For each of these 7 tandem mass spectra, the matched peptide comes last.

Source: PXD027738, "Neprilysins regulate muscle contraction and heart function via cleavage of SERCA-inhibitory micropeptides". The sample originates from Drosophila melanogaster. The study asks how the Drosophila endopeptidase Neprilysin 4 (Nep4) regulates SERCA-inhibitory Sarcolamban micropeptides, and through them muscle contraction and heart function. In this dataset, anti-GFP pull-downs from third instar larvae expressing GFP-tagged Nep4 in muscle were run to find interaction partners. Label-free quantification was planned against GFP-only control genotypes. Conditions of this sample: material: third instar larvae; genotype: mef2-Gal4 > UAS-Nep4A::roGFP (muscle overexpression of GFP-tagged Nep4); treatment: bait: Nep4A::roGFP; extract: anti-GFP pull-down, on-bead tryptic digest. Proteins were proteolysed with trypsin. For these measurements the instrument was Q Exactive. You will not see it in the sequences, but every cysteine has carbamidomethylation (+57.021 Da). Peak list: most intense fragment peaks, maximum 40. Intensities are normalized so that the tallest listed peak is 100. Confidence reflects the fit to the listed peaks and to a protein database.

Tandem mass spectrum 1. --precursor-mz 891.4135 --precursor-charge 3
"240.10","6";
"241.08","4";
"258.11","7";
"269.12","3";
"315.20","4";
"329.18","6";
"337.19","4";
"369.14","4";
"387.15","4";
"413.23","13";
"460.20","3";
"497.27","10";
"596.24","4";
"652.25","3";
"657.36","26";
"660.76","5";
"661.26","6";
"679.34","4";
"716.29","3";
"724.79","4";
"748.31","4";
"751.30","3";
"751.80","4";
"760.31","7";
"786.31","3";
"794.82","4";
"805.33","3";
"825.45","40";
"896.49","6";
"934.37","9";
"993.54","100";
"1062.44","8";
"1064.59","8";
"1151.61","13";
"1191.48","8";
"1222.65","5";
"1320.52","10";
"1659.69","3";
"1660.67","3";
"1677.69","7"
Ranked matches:
1. KSDESNSGEQEEQASAPAPAPASSPAK at M+2, 99%
What each peak is:
  315.20 y3+ +PAK
  657.36 y7+
  329.18 y7++
  825.45 y9+ +PA
  413.23 y9++
  896.49 y10+ +A
  993.54 y11+ +P
  497.27 y11++
  1151.61 y13+ +SA
  1222.65 y14+ +A
  460.20 b4+
  748.31 b7+ +SNS
  805.33 b8+ +G
  934.37 b9+ +E
  1062.44 b10+ +Q
  1191.48 b11+ +E
  596.24 b11++
  1320.52 b12+ +E
  660.76 b12++
  724.79 b13++ +Q
  760.31 b14++ +A
  1677.69 b16+ +SA
  652.25 b12-NH3++
  716.29 b13-NH3++
  751.30 b14-H2O++
  751.80 b14-NH3++
  794.82 b15-H2O++
  1659.69 b16-H2O+
  1660.67 b16-NH3+
  240.10 int EQ-H2O
  258.11 int EQ
  337.19 int APAP
  369.14 int EQE-H2O
  387.15 int EQE
  661.26 b12++ iso1

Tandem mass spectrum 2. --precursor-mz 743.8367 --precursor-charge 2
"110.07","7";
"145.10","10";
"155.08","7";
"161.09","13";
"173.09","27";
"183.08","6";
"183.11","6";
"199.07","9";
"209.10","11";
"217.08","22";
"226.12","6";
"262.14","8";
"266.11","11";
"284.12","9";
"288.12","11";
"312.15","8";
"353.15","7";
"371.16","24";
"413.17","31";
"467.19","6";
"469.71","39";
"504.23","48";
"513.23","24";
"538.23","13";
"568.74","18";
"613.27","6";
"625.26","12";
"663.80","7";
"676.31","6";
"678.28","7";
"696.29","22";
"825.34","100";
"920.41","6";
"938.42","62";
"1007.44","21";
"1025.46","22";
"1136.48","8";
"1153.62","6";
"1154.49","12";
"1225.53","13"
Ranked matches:
1. HAEEASAEISEATAA, 99%
What each peak is:
  161.09 y2+ +AA
  262.14 y3+ +T
  209.10 b2+ +HA
  467.19 b4+ +EE
  538.23 b5+ +A
  625.26 b6+ +S
  696.29 b7+ +A
  825.34 b8+ +E
  413.17 b8++
  938.42 b9+ +I
  469.71 b9++
  1025.46 b10+ +S
  513.23 b10++
  1154.49 b11+ +E
  1225.53 b12+ +A
  613.27 b12++
  663.80 b13++ +T
  678.28 b7-H2O+
  920.41 b9-H2O+
  1007.44 b10-H2O+
  504.23 b10-H2O++
  1136.48 b11-H2O+
  568.74 b11-H2O++
  145.10 int AT-CO
  155.08 int AT-H2O
  173.09 int AT
  199.07 int SE-H2O
  217.08 int SE
  288.12 int EAS
  110.07 Imm-H

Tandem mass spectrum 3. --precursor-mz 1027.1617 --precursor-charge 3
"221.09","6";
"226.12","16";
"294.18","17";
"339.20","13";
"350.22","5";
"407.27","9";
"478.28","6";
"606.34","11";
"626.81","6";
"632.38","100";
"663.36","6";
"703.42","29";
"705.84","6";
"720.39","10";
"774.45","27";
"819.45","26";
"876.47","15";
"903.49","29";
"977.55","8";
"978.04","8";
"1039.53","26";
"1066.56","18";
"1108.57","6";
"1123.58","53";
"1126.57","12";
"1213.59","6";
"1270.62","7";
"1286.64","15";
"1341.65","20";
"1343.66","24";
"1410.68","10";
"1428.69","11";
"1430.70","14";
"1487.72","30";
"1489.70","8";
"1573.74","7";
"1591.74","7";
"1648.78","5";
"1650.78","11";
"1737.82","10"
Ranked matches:
1. VIHQQGGVGYSSGASYGSGYGYEAAPQIFK at M+1, 99%
What each peak is:
  294.18 y2+ +FK
  407.27 y3+ +I
  632.38 y5+ +PQ
  703.42 y6+ +A
  774.45 y7+ +A
  903.49 y8+ +E
  1066.56 y9+ +Y
  1123.58 y10+ +G
  1286.64 y11+ +Y
  1343.66 y12+ +G
  1430.70 y13+ +S
  1487.72 y14+ +G
  1650.78 y15+ +Y
  1737.82 y16+ +S
  350.22 b3+ +VIH
  478.28 b4+ +Q
  606.34 b5+ +Q
  663.36 b6+ +G
  819.45 b8+ +GV
  876.47 b9+ +G
  1039.53 b10+ +Y
  1126.57 b11+ +S
  1270.62 b13+ +SG
  1341.65 b14+ +A
  1428.69 b15+ +S
  1591.74 b16+ +Y
  1648.78 b17+ +G
  626.81 b13-H2O++
  1410.68 b15-H2O+
  705.84 b15-H2O++
  1573.74 b16-H2O+
  221.09 int GY
  226.12 int PQ
  339.20 int PQI

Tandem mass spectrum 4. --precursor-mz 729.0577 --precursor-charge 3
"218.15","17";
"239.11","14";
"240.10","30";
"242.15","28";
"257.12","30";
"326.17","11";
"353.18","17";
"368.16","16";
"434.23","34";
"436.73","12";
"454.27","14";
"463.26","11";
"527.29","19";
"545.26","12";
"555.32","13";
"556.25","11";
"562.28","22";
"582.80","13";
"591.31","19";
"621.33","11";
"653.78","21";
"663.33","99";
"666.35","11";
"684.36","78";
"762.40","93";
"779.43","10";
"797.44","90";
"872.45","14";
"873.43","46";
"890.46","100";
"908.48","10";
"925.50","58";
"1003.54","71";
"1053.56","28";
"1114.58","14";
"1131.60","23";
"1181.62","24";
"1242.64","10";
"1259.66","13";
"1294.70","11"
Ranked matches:
1. KPDLTEIQQQLQVTQSEAK at M+1, 99%
What each peak is:
  218.15 y2+ +AK
  434.23 y4+ +SE
  562.28 y5+ +Q
  663.33 y6+ +T
  762.40 y7+ +V
  890.46 y8+ +Q
  1003.54 y9+ +L
  1131.60 y10+ +Q
  1259.66 y11+ +Q
  454.27 b4+
  555.32 b5+ +T
  684.36 b6+ +E
  797.44 b7+ +I
  925.50 b8+ +Q
  463.26 b8++
  1053.56 b9+ +Q
  1181.62 b10+ +Q
  591.31 b10++
  1294.70 b11+ +L
  545.26 y5-NH3+
  872.45 y8-H2O+
  873.43 y8-NH3+
  436.73 y8-H2O++
  1114.58 y10-NH3+
  1242.64 y11-NH3+
  621.33 y11-H2O++
  666.35 b6-H2O+
  779.43 b7-H2O+
  908.48 b8-NH3+
  582.80 b10-NH3++
  242.15 int IQ
  257.12 int QQ
  326.17 int PDL

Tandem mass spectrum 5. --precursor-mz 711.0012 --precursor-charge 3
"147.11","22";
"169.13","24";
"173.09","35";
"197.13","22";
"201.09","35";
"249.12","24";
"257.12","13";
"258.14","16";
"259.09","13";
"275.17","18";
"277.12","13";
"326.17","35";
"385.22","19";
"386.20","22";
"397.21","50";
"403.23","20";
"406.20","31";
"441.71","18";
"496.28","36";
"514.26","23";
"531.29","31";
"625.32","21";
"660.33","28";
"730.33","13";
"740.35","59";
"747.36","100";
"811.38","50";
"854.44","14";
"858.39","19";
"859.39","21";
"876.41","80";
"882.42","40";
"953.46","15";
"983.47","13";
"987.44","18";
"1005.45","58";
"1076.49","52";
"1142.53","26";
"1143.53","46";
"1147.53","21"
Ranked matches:
1. ATPVEAVEDAAAEESEQQQK at M+1, 99%
What each peak is:
  147.11 y1+ +K
  275.17 y2+ +Q
  403.23 y3+ +Q
  531.29 y4+ +Q
  660.33 y5+ +E
  747.36 y6+ +S
  876.41 y7+ +E
  1005.45 y8+ +E
  1076.49 y9+ +A
  1147.53 y10+ +A
  173.09 b2+ +AT
  983.47 b10+
  258.14 y2-NH3+
  385.22 y3-H2O+
  386.20 y3-NH3+
  514.26 y4-NH3+
  730.33 y6-NH3+
  858.39 y7-H2O+
  859.39 y7-NH3+
  987.44 y8-H2O+
  169.13 int PV-CO
  197.13 int PV
  201.09 int EA
  257.12 int QQ
  259.09 int EE
  326.17 int PVE
  397.21 int PVEA
  496.28 int PVEAV
  625.32 int PVEAVE

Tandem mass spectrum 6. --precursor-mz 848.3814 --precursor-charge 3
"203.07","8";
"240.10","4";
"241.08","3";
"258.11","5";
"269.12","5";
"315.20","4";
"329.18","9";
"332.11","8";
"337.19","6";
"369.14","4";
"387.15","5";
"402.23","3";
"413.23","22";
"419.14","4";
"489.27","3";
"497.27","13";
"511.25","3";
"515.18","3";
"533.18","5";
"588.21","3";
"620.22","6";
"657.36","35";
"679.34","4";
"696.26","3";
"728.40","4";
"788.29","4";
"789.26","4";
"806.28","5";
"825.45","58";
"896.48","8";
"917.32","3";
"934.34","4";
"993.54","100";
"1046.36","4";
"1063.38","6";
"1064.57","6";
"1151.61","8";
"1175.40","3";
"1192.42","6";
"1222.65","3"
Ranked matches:
1. SDESNSGEQEEQASAPAPAPASSPAK at M+1, 99%
What each peak is:
  315.20 y3+ +PAK
  402.23 y4+ +S
  489.27 y5+ +S
  657.36 y7+ +PA
  329.18 y7++
  728.40 y8+ +A
  825.45 y9+ +P
  413.23 y9++
  896.48 y10+ +A
  993.54 y11+ +P
  497.27 y11++
  1064.57 y12+ +A
  1151.61 y13+ +S
  1222.65 y14+ +A
  203.07 b2+ +SD
  332.11 b3+ +E
  419.14 b4+ +S
  533.18 b5+ +N
  620.22 b6+ +S
  806.28 b8+ +GE
  934.34 b9+ +Q
  1063.38 b10+ +E
  1192.42 b11+ +E
  515.18 b5-H2O+
  789.26 b8-NH3+
  917.32 b9-NH3+
  1046.36 b10-NH3+
  1175.40 b11-NH3+
  240.10 int EQ-H2O
  258.11 int EQ
  337.19 int APAP
  369.14 int EQE-H2O
  387.15 int EQE
  511.25 int PAPASS

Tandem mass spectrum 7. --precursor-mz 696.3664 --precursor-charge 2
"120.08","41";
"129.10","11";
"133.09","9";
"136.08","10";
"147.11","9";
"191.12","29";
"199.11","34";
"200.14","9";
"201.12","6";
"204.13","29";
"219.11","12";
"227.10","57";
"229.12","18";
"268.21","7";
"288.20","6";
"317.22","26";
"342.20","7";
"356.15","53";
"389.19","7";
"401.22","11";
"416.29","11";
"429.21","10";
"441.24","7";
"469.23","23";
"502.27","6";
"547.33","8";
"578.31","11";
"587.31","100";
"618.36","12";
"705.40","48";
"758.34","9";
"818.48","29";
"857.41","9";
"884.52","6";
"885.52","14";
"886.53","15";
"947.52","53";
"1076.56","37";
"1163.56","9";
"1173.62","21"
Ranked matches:
1. FAPEEISAMVLGK, 99%
What each peak is:
  147.11 y1+ +K
  204.13 y2+ +G
  317.22 y3+ +L
  416.29 y4+ +V
  547.33 y5+ +M
  618.36 y6+ +A
  705.40 y7+ +S
  818.48 y8+ +I
  947.52 y9+ +E
  1076.56 y10+ +E
  1173.62 y11+ +P
  587.31 y11++
  219.11 b2+ +FA
  129.10 y1-H2O+
  578.31 y11-H2O++
  191.12 a2+
  199.11 int PE-CO
  201.12 int IS
  227.10 int PE
  356.15 int PEE
  389.19 int SAMV
  401.22 int MVLG
  469.23 int PEEI
  120.08 Imm-F